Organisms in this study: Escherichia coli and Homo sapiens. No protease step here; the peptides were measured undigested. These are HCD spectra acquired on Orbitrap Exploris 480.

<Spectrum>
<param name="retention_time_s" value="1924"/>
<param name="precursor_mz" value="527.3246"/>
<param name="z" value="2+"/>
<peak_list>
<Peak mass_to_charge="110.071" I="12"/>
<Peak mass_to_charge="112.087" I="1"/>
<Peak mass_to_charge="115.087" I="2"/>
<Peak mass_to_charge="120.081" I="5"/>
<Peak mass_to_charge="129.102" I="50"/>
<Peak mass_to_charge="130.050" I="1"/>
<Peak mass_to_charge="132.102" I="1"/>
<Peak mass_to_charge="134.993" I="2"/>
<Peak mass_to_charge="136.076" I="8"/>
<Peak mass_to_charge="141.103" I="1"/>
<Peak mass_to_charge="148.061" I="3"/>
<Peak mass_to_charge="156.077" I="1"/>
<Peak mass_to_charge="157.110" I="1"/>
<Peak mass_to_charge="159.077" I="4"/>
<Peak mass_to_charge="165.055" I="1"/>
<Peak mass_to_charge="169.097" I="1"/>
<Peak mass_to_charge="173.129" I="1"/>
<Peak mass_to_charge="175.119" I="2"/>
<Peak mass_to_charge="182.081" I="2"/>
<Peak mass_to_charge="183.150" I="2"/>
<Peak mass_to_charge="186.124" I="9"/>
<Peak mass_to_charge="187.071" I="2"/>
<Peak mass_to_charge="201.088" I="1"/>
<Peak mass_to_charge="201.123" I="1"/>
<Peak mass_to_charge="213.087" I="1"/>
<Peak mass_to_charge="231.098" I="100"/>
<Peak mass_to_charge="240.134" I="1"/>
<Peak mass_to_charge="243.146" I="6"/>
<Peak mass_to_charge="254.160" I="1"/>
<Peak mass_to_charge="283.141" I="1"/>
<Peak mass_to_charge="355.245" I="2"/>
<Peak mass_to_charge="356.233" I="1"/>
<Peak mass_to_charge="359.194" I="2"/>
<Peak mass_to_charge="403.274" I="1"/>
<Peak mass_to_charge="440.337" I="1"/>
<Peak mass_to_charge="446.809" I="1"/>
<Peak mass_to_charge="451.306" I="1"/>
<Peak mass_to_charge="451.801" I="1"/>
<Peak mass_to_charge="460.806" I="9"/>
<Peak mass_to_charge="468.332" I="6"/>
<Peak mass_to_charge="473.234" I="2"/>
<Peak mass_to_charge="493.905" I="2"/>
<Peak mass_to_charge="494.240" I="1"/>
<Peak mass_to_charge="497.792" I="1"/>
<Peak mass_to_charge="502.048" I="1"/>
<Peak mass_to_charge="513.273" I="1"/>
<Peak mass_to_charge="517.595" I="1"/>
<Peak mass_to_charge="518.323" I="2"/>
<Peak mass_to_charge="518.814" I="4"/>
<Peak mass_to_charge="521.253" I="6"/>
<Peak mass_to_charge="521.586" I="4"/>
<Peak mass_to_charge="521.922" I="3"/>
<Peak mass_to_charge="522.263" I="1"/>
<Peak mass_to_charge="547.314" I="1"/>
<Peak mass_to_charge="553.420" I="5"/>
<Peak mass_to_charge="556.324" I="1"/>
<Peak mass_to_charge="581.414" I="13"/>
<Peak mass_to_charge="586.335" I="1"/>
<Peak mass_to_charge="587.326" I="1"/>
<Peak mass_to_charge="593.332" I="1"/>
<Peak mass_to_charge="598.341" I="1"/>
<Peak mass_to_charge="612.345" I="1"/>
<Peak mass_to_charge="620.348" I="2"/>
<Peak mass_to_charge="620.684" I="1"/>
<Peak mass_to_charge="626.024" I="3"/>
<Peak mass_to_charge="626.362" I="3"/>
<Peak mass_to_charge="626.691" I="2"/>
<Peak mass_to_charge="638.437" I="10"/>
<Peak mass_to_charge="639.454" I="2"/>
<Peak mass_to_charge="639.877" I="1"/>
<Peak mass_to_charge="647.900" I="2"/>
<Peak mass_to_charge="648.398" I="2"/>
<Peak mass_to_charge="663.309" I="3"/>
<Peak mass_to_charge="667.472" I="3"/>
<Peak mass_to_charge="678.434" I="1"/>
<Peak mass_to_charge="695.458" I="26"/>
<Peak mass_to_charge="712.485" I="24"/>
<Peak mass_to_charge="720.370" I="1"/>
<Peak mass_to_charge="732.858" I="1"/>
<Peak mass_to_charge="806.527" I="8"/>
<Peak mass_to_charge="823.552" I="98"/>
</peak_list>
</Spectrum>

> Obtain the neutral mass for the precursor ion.
1052.635 Da, found by subtracting 1.00728 from the m/z and multiplying the difference by 2.

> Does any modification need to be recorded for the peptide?
No, none.

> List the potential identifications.
RVVLIGGKPD
Estimated probability: 99%
Could also be: none

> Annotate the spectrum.
112.087 [imm(R-NH3)], 186.124 [int GK], 213.087 [y2-H2O], 231.098 [y2], 243.146 [int GGK], 355.245 [b3], 356.233 [int IGGK], 359.194 [y3], 403.274 [b8-H2O(2+)], 440.337 [a4], 451.306 [b4-NH3], 451.801 [b9-H2O(2+)], 460.806 [b9(2+)], 468.332 [b4], 473.234 [y5], 518.323 [precursor-H2O(2+)], 518.814 [precursor-NH3(2+)], 553.420 [a5], 581.414 [b5], 638.437 [b6], 678.434 [b7-NH3], 695.458 [b7], 806.527 [b8-NH3], 823.552 [b8]

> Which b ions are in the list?
b3, b4, b5, b6, b7, b8 and b9.